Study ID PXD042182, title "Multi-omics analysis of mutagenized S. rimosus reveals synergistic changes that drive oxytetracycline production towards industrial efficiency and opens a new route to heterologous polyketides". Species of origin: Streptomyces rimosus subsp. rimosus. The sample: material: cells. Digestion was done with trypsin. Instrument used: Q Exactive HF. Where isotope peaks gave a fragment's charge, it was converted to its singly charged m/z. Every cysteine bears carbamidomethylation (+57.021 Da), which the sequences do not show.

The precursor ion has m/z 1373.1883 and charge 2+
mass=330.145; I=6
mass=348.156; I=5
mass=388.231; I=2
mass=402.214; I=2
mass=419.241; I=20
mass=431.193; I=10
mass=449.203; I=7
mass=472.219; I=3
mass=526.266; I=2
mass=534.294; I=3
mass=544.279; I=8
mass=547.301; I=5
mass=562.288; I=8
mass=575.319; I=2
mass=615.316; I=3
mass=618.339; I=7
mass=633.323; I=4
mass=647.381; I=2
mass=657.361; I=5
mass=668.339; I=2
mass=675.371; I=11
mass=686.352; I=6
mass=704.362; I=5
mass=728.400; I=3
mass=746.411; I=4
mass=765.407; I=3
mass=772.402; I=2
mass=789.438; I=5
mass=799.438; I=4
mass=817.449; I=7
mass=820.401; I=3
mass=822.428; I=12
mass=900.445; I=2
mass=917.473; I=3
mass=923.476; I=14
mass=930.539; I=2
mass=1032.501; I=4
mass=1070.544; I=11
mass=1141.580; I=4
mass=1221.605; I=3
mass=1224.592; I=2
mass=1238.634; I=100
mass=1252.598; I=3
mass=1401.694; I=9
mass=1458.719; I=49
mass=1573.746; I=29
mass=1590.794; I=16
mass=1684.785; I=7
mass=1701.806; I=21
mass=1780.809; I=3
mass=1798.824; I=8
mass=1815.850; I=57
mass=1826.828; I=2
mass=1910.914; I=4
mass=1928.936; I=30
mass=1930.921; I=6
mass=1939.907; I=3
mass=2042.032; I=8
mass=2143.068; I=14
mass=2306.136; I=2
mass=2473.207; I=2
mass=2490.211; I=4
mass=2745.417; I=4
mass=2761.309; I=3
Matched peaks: internal-PSY-H2O 330.145; internal-PSY 348.156; y3-NH3 402.214; y3 419.241; internal-PSYT 449.203; y4 547.301; internal-PSYTL 562.288; y5 618.339; internal-PSYTLL 675.371; b7-H2O 686.352; b7 704.362; y6 765.407; b8-H2O 799.438; b8 817.449; y7 822.428; y8 923.476; b9 930.539; y9 1070.544; y10 1141.580; y11-NH3 1221.605; y11 1238.634; y12 1401.694; y13 1458.719; y14 1573.746; y15-NH3 1684.785; y15 1701.806; y16-NH3 1798.824; y16 1815.850; y17-H2O 1910.914; y17 1928.936; y18 2042.032; y19 2143.068; y20 2306.136; y22-NH3 2473.207; y22 2490.211
Peptide: IAAPSYTLLNQDGYPAFTGFAQPFR
Confidence: secure, 99%
PTMs: none
Chemical formula: C129H185N31O36
Theoretical neutral mass: 2744.3599 Da
Bonds covered: 19 of 24
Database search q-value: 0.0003
Organism: Streptomyces rimosus